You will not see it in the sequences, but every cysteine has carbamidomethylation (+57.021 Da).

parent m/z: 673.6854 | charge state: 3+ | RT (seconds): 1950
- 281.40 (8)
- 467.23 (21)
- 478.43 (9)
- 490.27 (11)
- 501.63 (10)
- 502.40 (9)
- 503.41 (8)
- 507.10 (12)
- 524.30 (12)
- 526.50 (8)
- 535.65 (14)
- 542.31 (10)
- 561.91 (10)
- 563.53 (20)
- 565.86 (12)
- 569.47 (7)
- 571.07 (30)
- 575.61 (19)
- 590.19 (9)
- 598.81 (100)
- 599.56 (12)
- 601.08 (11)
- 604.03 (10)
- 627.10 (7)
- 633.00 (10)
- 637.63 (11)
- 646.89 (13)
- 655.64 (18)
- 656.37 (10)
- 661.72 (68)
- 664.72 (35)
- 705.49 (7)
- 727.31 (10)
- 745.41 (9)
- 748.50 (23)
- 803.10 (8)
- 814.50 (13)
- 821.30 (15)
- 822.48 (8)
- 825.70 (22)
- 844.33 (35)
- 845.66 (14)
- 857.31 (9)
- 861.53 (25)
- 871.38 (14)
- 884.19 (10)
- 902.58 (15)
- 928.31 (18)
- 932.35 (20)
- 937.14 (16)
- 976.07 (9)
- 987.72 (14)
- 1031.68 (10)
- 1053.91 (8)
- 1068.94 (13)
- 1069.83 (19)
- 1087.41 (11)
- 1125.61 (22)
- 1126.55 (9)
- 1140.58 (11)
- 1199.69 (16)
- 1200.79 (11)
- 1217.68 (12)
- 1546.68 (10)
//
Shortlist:
- NKDFSGVIAGTDSPELQLK - probable
Mods: none
Elemental formula: C88H143N23O31
Calculated monoisotopic mass: 2018.0320 Da
Precursor error: +1.2 ppm
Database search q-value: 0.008
Measured neutral mass: 2018.034 Da
Order not shown by the fragments: N1-V7, G10-D12, P14-E15, L16-L18
Marked peaks:
- b9(2+), 467.23
- y4, 501.63
- b13(2+), 646.89
- y14-H2O(2+), 705.49
- y6, 727.31
- b7, 748.50
- y7, 814.50
- b8-NH3, 844.33
- b8, 861.53
- b9, 932.35
- b18(2+), 937.14

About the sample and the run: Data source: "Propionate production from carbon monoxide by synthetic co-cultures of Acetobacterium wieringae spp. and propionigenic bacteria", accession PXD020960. The study covers Acetobacterium wieringae and Anaerotignum neopropionicum DSM 3847. Cell pellets lysed in SDS buffer with sonication; 60 µg protein run shortly on SDS-PAGE, lane cut into four slices, reduced, alkylated, in-gel trypsin digested, C18 cleanup; nanoLC C18 reversed phase, LTQ-Orbitrap XL positive mode, data-dependent CID MS/MS, label-free quantitation. Sample conditions: strain: Acetobacterium wieringae strain JM + Anaerotignum neopropionicum DSM 3847; material: cell pellet; treatment: carbon monoxide with 20 mM acetate; medium: basal medium with 1 mM formate, 0.1 g/L yeast extract, 20 mM acetate, CO/N2/CO2 (50:30:20) headspace; time: day 15; extract: SDS lysate, in-gel trypsin digest; fraction: gel slice 2. The sample was digested using trypsin. Method used for fragmentation: CID. Fragment m/z values are accurate only to about 0.5.